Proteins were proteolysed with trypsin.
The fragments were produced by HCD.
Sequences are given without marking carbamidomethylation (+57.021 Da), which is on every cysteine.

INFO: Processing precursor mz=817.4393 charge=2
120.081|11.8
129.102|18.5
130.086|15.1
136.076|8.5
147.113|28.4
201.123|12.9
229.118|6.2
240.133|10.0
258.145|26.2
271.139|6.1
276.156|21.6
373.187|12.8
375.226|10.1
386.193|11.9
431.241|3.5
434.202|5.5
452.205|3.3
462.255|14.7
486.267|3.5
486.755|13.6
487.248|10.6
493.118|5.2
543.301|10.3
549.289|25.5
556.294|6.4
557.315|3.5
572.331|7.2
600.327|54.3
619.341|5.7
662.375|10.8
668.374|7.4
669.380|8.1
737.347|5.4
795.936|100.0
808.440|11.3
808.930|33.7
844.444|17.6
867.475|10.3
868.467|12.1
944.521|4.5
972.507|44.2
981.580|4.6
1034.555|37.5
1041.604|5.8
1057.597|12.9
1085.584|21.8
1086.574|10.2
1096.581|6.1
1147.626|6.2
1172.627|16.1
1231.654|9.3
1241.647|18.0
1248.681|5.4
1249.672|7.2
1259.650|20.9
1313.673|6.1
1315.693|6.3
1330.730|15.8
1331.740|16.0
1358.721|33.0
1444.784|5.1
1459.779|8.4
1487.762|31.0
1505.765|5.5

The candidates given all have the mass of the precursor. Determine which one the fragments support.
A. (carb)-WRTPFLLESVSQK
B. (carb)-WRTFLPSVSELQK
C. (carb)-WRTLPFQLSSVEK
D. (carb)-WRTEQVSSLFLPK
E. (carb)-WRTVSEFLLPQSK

Answer: C ((carb)-WRTLPFQLSSVEK). Matched b and y ions per candidate: 8 for A, 7 for B, 21 for C, 6 for D and 7 for E.

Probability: 99%
Identified fragments:
ion	m/z
y1 +K	147.113
y2 +E	276.156
y3 +V	375.226
y4 +S	462.255
y5 +S	549.289
y6 +L	662.375
y9 +PFQ	1034.555
y10 +L	1147.626
y11 +T	1248.681
b2 +(carb)-WR	386.193
b3 +T	487.248
b4 +L	600.327
b6 +PF	844.444
b7 +Q	972.507
b7^2	486.755
b8 +L	1085.584
b8^2	543.301
b9 +S	1172.627
b10 +S	1259.650
b11 +V	1358.721
b12 +E	1487.762
y1-18	129.102
y1-17	130.086
y2-18	258.145
y11-17	1231.654
b10-18	1241.647
a4	572.331
a8	1057.597
a11	1330.730
a12	1459.779
precursor-18^2	808.440
precursor-17^2	808.930
int(LS)	201.123
int(VE)	229.118
int(PFQ)	373.187
F immonium	120.081
a11 iso1	1331.740